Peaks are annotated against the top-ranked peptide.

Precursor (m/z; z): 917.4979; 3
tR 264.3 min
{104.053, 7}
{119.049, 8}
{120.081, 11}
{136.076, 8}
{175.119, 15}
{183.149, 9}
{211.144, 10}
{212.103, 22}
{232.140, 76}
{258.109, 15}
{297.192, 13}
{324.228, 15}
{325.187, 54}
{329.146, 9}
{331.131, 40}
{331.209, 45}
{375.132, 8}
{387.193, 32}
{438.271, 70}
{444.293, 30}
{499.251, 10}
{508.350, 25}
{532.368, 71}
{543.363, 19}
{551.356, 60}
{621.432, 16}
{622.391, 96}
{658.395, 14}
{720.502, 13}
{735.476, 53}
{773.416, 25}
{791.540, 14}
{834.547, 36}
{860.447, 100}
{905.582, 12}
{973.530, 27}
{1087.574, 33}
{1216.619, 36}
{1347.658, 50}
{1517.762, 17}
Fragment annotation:
  175.119 y1
  232.140 y2
  331.209 y3
  444.293 y4
  543.363 y5
  773.416 y7
  860.447 y8
  973.530 y9
  1087.574 y10
  1216.619 y11
  1347.658 y12
  1517.762 y14
  212.103 b2
  325.187 b3
  438.271 b4
  551.356 b5
  622.391 b6
  735.476 b7
  834.547 b8
  905.582 b9
  297.192 a3
  183.149 int. PI-28
  211.144 int. PI
  258.109 int. AGE
  324.228 int. PIL
  329.146 int. AGEA
  375.132 int. MEN
  508.350 int. PILLA
  621.432 int. PILLAL
  104.053 imm M
Possible sequences:
- (carb)-APILLALVAGEAAGIMENISDDVIVGR	almost certain, 99%
PTMs: carbamylation on the N-terminus | Molecular formula: C120H204N32O39S | Error: +1.3 ppm | Matched intensity: 82% | Protein: Lysine-specific histone demethylase 1A (KDM1A, O60341) | Species: Homo sapiens | Precursor neutral mass: 2749.472 Da | Stretches of unproven order: A1-P2, G10-A13, G14-I15

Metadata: organism=Homo sapiens. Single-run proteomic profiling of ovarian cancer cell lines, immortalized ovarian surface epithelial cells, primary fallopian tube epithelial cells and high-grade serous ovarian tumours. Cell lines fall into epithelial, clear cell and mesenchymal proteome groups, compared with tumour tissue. Sample details: material: cell line; strain: SNU119. Proteins were proteolysed with trypsin. Fragmentation was done with HCD.